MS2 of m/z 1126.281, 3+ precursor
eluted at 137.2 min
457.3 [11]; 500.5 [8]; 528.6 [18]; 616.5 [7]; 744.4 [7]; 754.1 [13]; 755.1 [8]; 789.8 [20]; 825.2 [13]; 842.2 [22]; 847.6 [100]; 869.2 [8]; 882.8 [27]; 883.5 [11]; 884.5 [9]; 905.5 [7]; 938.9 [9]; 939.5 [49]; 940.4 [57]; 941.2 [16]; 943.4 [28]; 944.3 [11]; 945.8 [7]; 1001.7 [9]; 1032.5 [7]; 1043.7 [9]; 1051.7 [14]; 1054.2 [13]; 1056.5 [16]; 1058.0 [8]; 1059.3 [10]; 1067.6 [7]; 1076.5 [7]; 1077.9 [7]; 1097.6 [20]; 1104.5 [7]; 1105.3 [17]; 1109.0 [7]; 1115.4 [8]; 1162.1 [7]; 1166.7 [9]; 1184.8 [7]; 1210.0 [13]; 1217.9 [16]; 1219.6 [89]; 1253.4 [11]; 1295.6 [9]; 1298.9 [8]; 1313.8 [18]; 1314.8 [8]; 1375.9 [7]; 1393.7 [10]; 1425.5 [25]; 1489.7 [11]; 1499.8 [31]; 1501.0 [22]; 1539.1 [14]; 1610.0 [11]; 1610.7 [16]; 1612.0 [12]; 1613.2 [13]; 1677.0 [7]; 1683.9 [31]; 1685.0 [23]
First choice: (+229.16)-AVGAPAEDK(+229.16)PLADAIWEGALAQQGLSSPR - 0.99
Theoretical neutral mass: 3375.8192 Da | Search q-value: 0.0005 | Measured neutral mass: 3375.821 Da
Ion assignments: 457.3 = b3 | 616.5 = y6 | 744.4 = y7 | 789.8 = b12++ | 847.6 = b13++ | 882.8 = b14++ | 939.5 = b15++ | 940.4 = b8 | 941.2 = b8 M+1 | 943.4 = y9 | 944.3 = y9 M+1 | 1032.5 = b16++ | 1056.5 = y10 | 1184.8 = y12 | 1217.9 = b20++ | 1219.6 = y21++ | 1253.4 = b21++ | 1295.6 = y13-H2O | 1313.8 = y13 | 1314.8 = y13 M+1 | 1425.5 = y25++ | 1489.7 = y27++ or b11-H2O | 1499.8 = y14 | 1501.0 = y14 M+1 | 1539.1 = y28++ | 1677.0 = b13-NH3 | 1683.9 = y16 | 1685.0 = y16 M+1

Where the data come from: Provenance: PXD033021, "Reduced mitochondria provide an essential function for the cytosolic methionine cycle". Taxonomy: Paratrimastix pyriformis. Recorded for this sample: material: cells; tmt channels: differential centrifugation subcellular fractions (LOPIT). Cleaved with trypsin. Acquisition: CID on Orbitrap Fusion. Expect fragment mass errors of up to 0.5 m/z.